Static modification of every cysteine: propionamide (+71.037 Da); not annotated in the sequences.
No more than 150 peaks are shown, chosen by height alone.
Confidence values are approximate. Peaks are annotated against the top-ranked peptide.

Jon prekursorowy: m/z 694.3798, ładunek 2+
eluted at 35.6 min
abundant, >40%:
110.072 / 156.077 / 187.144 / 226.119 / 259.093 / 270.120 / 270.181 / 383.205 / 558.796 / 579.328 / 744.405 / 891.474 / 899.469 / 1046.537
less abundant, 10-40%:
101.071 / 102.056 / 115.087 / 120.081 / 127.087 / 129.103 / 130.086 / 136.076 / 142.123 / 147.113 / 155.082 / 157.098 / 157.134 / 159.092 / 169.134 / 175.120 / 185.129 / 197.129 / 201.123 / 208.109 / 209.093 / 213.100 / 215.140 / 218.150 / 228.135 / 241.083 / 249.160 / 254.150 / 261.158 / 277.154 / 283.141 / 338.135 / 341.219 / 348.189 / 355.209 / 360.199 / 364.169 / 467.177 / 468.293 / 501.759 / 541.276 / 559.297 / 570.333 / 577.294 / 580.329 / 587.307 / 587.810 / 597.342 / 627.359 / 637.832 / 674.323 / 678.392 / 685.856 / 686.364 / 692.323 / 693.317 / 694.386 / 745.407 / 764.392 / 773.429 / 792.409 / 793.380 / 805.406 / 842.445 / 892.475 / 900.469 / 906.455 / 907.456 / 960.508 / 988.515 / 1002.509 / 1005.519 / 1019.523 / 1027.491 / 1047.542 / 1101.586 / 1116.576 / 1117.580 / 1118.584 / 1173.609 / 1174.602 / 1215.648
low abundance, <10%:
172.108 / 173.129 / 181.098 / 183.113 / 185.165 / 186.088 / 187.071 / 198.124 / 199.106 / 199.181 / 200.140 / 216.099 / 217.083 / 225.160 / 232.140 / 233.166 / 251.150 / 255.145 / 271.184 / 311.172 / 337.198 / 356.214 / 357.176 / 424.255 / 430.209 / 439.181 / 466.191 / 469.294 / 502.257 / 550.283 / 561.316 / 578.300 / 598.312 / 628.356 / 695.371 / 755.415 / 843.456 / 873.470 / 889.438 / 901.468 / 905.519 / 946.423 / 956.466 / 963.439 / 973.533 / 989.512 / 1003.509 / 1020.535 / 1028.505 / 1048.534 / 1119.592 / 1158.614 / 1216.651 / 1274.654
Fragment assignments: 147.113 [y1 +K] | 218.150 [y2 +A] | 355.209 [y3 +H] | 468.293 [y4 +L] | 597.342 [y5 +E] | 744.405 [y6 +F] | 891.474 [y7 +F] | 1019.523 [y8 +Q] | 1116.576 [y9 +P] | 558.796 [y9++] | 1173.609 [y10 +G] | 587.307 [y10++] | 1274.654 [y11 +T] | 637.832 [y11++] | 215.140 [b2 +IT] | 129.103 [y1-H2O] | 130.086 [y1-NH3] | 200.140 [y2-H2O] | 201.123 [y2-NH3] | 337.198 [y3-H2O] | 579.328 [y5-H2O] | 873.470 [y7-H2O] | 1002.509 [y8-NH3] | 501.759 [y8-NH3++] | 550.283 [y9-NH3++] | 197.129 [b2-H2O] | 254.150 [b3-H2O] | 187.144 [a2] | 685.856 [prec-NH3++] | 283.141 [internal GPQ] | 430.209 [internal GPQF] | 101.071 [immonium Q] | 102.056 [immonium E] | 110.072 [immonium H] | 120.081 [immonium F] | 356.214 [y3 iso1] | 469.294 [y4 iso1] | 502.257 [y8-NH3++ iso1] | 559.297 [y9++ iso1] | 580.329 [y5-H2O iso1] | 587.810 [y10++ iso1] | 686.364 [prec-NH3++ iso1] | 745.407 [y6 iso1] | 892.475 [y7 iso1] | 1003.509 [y8-NH3 iso1] | 1020.535 [y8 iso1] | 1174.602 [y10 iso1]
Likeliest peptide: ITGPQFFELHAK [very likely, 90%]
Calculated mass: 1386.7296 Da | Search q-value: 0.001 | Observed mass: 1386.745 Da | Specificity: one end was not made by the enzyme | Order not shown by the fragments: none

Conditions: The digest was prepared with trypsin. The spectra were recorded on Q Exactive.